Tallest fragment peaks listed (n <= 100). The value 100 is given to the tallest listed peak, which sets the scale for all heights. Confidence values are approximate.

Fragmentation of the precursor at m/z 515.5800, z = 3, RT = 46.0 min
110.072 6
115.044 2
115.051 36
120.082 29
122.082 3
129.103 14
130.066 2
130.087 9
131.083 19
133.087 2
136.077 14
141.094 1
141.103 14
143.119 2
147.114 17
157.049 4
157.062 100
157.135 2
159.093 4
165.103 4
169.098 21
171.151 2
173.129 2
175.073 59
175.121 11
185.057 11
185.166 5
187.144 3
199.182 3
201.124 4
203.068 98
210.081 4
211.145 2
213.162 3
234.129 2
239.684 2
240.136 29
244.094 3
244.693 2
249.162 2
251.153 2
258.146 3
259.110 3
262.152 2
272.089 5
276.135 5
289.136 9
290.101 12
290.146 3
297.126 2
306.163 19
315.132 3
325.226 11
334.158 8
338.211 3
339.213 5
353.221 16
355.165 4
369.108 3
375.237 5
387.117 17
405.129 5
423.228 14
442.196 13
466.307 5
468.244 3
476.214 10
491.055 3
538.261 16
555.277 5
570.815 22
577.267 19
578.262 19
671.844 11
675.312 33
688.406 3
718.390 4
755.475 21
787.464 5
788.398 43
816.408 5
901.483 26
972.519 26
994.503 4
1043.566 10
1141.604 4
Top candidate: SDSDPAAIIHDFEK
Probability: 90%
Modifications: none
Molecular formula: C67H101N17O25
Calculated monoisotopic mass: 1543.7155 Da
Explained intensity: 57%
Bond coverage: 11 of 13
From protein: Integral membrane protein 2A (ITM2A, O43736)
Location: 134-147
Taxon: Homo sapiens
Stretches of unproven order: S1-D2, F12-E13
Fragment annotation:
  110.07 imm H
  120.08 imm F
  129.10 y1-H2O
  130.07 y2-NH3++
  130.09 y1-NH3
  141.10 PA-CO internal
  147.11 y1
  169.10 PA internal
  175.07 a2
  185.06 b2-H2O
  203.07 b2
  240.14 PAA internal
  251.15 IH internal
  258.15 y2-H2O
  272.09 b3-H2O
  290.10 b3
  353.22 PAAI internal
  355.17 DPAA internal
  387.12 b4-H2O
  405.13 b4
  423.23 y3
  466.31 PAAII internal
  538.26 y4
  570.82 y10++
  671.84 y12++
  675.31 y5
  788.40 y6
  901.48 y7
  972.52 y8
  1043.57 y9

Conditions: Organism: Homo sapiens. Fragmentation = HCD.